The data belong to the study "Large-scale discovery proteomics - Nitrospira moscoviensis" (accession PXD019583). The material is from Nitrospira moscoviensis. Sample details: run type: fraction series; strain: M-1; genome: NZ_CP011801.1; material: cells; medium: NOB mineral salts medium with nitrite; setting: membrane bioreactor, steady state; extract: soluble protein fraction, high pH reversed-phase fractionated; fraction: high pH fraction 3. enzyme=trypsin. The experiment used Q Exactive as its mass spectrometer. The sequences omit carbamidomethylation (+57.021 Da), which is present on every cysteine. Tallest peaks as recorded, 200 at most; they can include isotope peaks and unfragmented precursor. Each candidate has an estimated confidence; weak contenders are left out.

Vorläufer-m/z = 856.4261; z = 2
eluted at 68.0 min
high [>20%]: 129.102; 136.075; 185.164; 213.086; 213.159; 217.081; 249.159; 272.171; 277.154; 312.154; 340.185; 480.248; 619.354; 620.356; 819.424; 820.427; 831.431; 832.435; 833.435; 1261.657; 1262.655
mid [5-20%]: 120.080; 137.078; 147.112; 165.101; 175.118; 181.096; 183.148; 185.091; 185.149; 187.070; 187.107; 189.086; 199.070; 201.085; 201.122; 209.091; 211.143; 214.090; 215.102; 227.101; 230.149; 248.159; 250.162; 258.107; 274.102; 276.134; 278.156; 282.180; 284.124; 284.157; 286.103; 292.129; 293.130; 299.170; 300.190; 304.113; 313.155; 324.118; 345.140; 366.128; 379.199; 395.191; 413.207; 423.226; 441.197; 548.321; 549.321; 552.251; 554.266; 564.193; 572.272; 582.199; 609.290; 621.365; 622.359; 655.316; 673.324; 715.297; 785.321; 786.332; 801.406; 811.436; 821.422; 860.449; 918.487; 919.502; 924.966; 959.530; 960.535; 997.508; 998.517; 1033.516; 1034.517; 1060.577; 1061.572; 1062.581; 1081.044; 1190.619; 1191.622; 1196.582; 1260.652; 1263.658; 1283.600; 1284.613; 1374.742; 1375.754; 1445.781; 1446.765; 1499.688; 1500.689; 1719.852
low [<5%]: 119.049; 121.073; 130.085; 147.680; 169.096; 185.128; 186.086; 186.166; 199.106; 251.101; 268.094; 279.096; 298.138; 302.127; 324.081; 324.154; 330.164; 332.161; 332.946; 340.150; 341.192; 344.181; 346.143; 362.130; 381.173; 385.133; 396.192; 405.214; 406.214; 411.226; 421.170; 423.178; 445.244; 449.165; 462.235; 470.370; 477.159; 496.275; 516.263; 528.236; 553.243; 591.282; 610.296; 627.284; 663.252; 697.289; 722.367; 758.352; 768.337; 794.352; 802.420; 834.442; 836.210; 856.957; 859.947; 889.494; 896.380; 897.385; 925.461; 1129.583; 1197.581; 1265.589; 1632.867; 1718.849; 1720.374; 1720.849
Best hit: VLSESYDVPLETMTK
Match confidence: secure
Formula: C75H122N16O27S
Explained intensity: 35%
Organism: Nitrospira moscoviensis
Observed mass: 1710.838 Da
Fragment matches:
819.424 → y7
136.075 → imm Y
185.164 → a2
213.159 → b2
820.427 → y7 M+1
129.102 → y1-H2O
480.248 → y4
312.154 → internal DVP
340.185 → internal PLE
918.487 → y8
1033.516 → y9
366.128 → internal SYD
304.113 → internal SES
1196.582 → y10
137.078 → imm Y M+1
248.159 → y2
230.149 → y2-H2O
282.180 → b3-H2O
286.103 → internal SES-H2O
609.290 → y5
300.190 → b3
673.324 → internal PLETMT
1499.688 → y13
313.155 → internal DVP M+1
801.406 → y7-H2O
1500.689 → y13 M+1
379.199 → y3
147.112 → y1
572.272 → internal PLETM
1034.517 → y9 M+1
1197.581 → y10 M+1
591.282 → y5-H2O
462.235 → y4-H2O
186.166 → a2 M+1
722.367 → y6
794.352 → b7
610.296 → y5 M+1
516.263 → b5
411.226 → b4-H2O
130.085 → y1-NH3
344.181 → internal LET
330.164 → internal LSE